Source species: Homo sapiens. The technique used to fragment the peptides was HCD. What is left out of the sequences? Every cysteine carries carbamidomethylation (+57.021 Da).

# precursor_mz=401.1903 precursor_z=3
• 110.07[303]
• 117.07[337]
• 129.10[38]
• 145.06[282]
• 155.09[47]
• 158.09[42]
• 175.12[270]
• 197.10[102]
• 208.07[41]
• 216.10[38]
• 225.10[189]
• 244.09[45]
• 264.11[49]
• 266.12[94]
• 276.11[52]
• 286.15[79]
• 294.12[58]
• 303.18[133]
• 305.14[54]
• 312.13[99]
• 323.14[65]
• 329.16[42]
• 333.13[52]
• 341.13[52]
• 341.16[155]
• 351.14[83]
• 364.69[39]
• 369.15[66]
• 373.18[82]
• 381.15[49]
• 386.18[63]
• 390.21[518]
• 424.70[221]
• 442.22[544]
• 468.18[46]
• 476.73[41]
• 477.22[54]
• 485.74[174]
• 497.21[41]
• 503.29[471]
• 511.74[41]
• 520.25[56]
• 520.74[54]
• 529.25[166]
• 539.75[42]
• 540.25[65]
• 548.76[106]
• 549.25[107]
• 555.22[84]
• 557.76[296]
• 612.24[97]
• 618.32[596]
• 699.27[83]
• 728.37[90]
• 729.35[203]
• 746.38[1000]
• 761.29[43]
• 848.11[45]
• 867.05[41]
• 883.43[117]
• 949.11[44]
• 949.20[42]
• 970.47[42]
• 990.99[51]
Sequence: SGSSHQDLSQR
How sure: 99%
Molecular formula: C46H76N18O20; Calculated monoisotopic mass: 1200.5483 Da; Precursor mass error: +0.6 ppm; Cleavages seen: 10 of 10; Protein match: Ribose-phosphate pyrophosphokinase 2 (PRPS2, P11908); Position in protein: 8-18; Organism: Homo sapiens
Peak assignments:
• 110.07[303] [immonium H]
• 117.07[337] [a2+]
• 129.10[38] [none]
• 145.06[282] [b2+]
• 155.09[47] [none]
• 158.09[42] [y1-NH3+]
• 175.12[270] [y1+]
• 197.10[102] [internal SH-CO]
• 208.07[41] [none]
• 216.10[38] [internal SQ]
• 225.10[189] [internal SH]
• 244.09[45] [internal QD]
• 264.11[49] [none]
• 266.12[94] [internal HQ]
• 276.11[52] [none]
• 286.15[79] [y2-NH3+]
• 294.12[58] [internal SSH-H2O]
• 303.18[133] [y2+]
• 305.14[54] [none]
• 312.13[99] [internal SSH]
• 323.14[65] [none]
• 329.16[42] [none]
• 333.13[52] [none]
• 341.13[52] [b7-H2O++]
• 341.16[155] [none]
• 351.14[83] [none]
• 364.69[39] [y6-H2O++]
• 369.15[66] [internal GSSH]
• 373.18[82] [y3-NH3+]
• 381.15[49] [internal HQD]
• 386.18[63] [none]
• 390.21[518] [y3+]
• 424.70[221] [none]
• 442.22[544] [y7++]
• 468.18[46] [internal SHQD]
• 476.73[41] [y8-H2O++]
• 477.22[54] [y8-NH3++]
• 485.74[174] [y8++]
• 497.21[41] [none]
• 503.29[471] [y4+]
• 511.74[41] [none]
• 520.25[56] [y9-H2O++]
• 520.74[54] [y9-NH3++]
• 529.25[166] [y9++]
• 539.75[42] [none]
• 540.25[65] [none]
• 548.76[106] [y10-H2O++]
• 549.25[107] [y10-NH3++]
• 555.22[84] [none]
• 557.76[296] [y10++]
• 612.24[97] [none]
• 618.32[596] [y5+]
• 699.27[83] [b7+]
• 728.37[90] [y6-H2O+]
• 729.35[203] [y6-NH3+]
• 746.38[1000] [y6+]
• 761.29[43] [none]
• 848.11[45] [none]
• 867.05[41] [none]
• 883.43[117] [y7+]
• 949.11[44] [none]
• 949.20[42] [none]
• 970.47[42] [y8+]
• 990.99[51] [none]